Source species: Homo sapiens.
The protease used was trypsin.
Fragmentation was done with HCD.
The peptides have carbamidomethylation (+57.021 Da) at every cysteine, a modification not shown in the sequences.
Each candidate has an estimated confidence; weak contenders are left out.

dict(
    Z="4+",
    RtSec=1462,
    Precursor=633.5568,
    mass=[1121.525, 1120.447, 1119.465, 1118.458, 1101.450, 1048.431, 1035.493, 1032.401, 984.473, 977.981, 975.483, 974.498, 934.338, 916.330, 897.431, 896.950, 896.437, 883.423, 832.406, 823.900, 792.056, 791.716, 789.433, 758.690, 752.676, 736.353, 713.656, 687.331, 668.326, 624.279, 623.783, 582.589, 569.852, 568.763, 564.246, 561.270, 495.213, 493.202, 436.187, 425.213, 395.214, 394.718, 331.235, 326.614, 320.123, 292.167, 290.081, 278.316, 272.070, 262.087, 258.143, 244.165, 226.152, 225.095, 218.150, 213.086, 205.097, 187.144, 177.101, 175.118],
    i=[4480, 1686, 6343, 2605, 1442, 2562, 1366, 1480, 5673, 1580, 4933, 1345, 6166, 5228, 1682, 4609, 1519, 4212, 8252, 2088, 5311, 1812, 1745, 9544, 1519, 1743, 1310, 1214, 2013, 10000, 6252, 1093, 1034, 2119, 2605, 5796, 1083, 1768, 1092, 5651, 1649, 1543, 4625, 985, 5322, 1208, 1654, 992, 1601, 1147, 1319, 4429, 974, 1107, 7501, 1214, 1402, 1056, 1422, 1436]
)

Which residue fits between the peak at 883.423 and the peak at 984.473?
A gap of 101.050 fits threonine (T), residue mass 101.048.

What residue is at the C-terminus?
That is arginine (R).

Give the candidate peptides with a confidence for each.
- SAVGFDYKGEVEKHTSQKDYSR 99%

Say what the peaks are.
175.118 is y_1, 258.143 is b_3, 320.123 is GFD internal, 425.213 is y_3, 561.270 is y_9++, 568.763 is b_11-NH3++, 668.326 is y_5, 758.690 is y_19+++, 791.716 is y_20+++, 823.900 is y_14-NH3++, 832.406 is y_14++, 883.423 is y_7, 896.437 is y_15++, 977.981 is y_16++, 984.473 is y_8, 1035.493 is y_17++, 1121.525 is y_9